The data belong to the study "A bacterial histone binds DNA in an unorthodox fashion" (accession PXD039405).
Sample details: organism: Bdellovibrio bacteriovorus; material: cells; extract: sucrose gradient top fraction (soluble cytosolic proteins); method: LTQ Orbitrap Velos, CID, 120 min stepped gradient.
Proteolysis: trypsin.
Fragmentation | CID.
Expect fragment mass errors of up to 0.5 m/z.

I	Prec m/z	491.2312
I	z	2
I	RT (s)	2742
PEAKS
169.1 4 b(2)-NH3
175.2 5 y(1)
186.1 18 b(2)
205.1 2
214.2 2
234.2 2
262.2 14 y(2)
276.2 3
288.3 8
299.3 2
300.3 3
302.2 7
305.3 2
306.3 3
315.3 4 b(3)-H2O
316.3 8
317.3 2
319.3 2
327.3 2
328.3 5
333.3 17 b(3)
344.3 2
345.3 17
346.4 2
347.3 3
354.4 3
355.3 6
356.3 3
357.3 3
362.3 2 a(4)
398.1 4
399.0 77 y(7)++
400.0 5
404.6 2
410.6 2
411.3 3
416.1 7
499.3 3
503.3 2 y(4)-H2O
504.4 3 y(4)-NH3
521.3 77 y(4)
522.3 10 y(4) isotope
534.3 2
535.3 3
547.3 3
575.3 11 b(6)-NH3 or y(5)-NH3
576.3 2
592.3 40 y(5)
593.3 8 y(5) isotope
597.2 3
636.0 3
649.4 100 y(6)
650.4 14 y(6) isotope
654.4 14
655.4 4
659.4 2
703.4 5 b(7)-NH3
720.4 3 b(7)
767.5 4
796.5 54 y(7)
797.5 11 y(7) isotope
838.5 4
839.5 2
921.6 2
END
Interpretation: ANFGAMQSR
Match confidence: confident, 99%
Competing matches: none found
Formula: C40H64N14O13S | Calculated mass: 980.4498 Da | Precursor error: -2.0 ppm | Backbone bonds with an ion: 6 of 8 | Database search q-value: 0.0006